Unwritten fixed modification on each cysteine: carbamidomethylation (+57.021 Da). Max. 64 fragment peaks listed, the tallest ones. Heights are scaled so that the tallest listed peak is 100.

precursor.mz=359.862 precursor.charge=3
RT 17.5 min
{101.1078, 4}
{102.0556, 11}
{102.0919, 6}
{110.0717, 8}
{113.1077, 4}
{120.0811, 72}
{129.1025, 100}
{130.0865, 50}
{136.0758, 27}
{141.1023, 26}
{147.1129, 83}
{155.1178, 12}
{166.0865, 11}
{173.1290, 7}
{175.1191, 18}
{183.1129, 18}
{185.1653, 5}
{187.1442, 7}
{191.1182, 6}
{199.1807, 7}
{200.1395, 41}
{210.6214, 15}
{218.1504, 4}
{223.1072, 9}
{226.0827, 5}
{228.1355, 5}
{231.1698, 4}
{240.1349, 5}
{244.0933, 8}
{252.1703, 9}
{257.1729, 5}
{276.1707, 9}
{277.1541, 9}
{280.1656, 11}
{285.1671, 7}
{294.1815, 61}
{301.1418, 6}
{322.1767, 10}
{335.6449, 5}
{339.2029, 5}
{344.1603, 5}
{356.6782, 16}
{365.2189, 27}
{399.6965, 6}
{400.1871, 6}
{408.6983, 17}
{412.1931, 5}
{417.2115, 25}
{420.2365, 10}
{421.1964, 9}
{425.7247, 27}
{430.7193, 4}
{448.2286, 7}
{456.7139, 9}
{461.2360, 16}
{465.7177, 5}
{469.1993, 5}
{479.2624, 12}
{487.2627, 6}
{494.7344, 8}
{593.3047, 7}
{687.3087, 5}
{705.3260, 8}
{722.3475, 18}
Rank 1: NIKENNAFK (0.99)
Calculated mass: 1076.5615 Da
Protein: Xaa-Pro aminopeptidase 3 (XPNPEP3, Q9NQH7)
Position in protein: 404-412
Organism: Homo sapiens
Neutral mass: 1076.564 Da
Order not fixed by the main ion series: N1-I2
Identified fragments:
imm. K	101.1078
imm. E	102.0556
imm. F	120.0811
y1-H2O	129.1025
y1-NH3	130.0865
y1	147.1129
y3++	183.1129
a2	200.1395
internal EN-H2O	226.0827
b2	228.1355
y4++	240.1349
internal EN	244.0933
y2-H2O	276.1707
y2-NH3	277.1541
y2	294.1815
b3-NH3	339.2029
y3	365.2189
y7-NH3++	417.2115
y7++	425.7247
y4	479.2624
y5	593.3047
y6-NH3	705.3260
y6	722.3475

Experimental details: In terms of species, the sample is from Homo sapiens. Sample details: strain: HEK293T; medium: DMEM with 10% fetal calf serum and 2 mM glutamine; method: Q Exactive, HCD, label-free. Enzyme: trypsin. Ions fragmented via HCD.